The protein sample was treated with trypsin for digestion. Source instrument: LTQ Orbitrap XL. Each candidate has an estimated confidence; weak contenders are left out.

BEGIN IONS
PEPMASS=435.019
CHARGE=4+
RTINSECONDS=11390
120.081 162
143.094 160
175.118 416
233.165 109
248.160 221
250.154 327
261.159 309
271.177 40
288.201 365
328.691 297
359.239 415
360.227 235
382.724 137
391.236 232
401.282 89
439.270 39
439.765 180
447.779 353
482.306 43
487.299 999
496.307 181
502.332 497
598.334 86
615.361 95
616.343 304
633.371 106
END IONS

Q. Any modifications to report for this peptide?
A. None.

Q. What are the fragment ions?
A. b9-H2O^2+ = 487.299; y4 = 502.332; y1 = 175.118; y2 = 288.201; b8^2+ = 447.779; b7^3+ = 261.159; y5-NH3 = 616.343; b7^2+ = 391.236; b9^2+ = 496.307; b7-NH3^2+ = 382.724; y5 = 633.371; y5-H2O = 615.361; y3 = 401.282; y2-NH3 = 271.177; b8-NH3^2+ = 439.270

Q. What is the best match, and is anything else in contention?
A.
1) TRKPANLIPLMTLLR (99%)